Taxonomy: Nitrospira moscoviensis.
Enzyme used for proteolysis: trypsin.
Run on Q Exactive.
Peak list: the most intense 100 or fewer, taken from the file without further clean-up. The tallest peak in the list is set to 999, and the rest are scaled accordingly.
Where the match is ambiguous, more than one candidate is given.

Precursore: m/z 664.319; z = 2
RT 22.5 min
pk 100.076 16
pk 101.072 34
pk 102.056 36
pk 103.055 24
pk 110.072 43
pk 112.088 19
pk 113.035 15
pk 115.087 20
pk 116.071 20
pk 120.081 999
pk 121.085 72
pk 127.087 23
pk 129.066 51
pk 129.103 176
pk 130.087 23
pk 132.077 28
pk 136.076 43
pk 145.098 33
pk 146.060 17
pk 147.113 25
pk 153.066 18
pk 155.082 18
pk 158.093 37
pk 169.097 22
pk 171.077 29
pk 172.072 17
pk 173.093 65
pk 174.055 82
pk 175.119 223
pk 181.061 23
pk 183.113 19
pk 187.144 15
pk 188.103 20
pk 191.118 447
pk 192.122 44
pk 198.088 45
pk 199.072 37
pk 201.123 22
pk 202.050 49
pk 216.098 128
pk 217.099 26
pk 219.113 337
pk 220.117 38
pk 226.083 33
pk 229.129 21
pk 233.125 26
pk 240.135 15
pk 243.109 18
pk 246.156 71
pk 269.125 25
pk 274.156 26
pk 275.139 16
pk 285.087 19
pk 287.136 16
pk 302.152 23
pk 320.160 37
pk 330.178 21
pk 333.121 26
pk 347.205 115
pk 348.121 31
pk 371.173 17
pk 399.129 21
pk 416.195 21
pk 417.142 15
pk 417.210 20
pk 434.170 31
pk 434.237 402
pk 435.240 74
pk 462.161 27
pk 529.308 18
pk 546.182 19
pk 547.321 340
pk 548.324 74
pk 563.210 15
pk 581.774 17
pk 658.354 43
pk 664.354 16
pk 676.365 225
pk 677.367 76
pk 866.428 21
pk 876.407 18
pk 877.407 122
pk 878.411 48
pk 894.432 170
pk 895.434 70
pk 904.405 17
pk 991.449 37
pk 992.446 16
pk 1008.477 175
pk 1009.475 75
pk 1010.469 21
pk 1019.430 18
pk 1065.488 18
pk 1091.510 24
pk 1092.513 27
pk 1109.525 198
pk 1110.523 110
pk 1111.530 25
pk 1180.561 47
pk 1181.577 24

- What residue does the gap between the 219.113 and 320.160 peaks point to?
  The match is threonine (T): gap 101.047, residue mass 101.048.

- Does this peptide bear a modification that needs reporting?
  Yes. What should be reported: dioxidation on W5.

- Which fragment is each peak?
  175.119 = y1; 246.156 = y2; 347.205 = y3; 434.237 = y4; 547.321 = y5; 676.365 = y6; 894.432 = y7; 1008.477 = y8; 1109.525 = y9; 1180.561 = y10; 219.113 = b2; 320.160 = b3; 158.093 = y1-NH3; 229.129 = y2-NH3; 330.178 = y3-NH3; 417.210 = y4-NH3; 529.308 = y5-H2O; 658.354 = y6-H2O; 877.407 = y7-NH3; 991.449 = y8-NH3; 1091.510 = y9-H2O; 581.774 = y10-H2O²⁺; 302.152 = b3-H2O; 416.195 = b4-H2O; 191.118 = a2; 145.098 = internal-AT-CO; 155.082 = internal-AT-H2O; 173.093 = internal-AT; 183.113 = internal-LS-H2O; 188.103 = internal-TN-CO; 198.088 = internal-TN-H2O; 201.123 = internal-LS; 216.098 = internal-TN; 269.125 = internal-ATN-H2O; 287.136 = internal-ATN; 333.121 = internal-NW(diox); 348.121 = internal-W(diox)E; 434.170 = internal-TNW(diox); 462.161 = internal-NW(diox)E; 563.210 = internal-TNW(diox)E; 102.056 = E immonium; 112.088 = R-NH3 immonium; 120.081 = F immonium; 121.085 = F immonium+i; 192.122 = a2+i; 220.117 = b2+i; 435.240 = y4+i; 548.324 = y5+i; 677.367 = y6+i; 878.411 = y7-NH3+i; 895.434 = y7+i; 992.446 = y8-NH3+i; 1009.475 = y8+i; 1092.513 = y9-H2O+i; 1110.523 = y9+i; 1111.530 = y9+2i

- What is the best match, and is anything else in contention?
  FATNW(diox)ELSTAR
Match confidence: 0.90
Lower-ranked matches: none found

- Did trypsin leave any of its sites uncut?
  Missed cleavages: none.

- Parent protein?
  OmpA-like domain-containing protein (NITMOv2_2507, A0A0K2GD97), residues 441 to 451.

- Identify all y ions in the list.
  y1, y2, y3, y4, y5, y6, y7, y8, y9 and y10.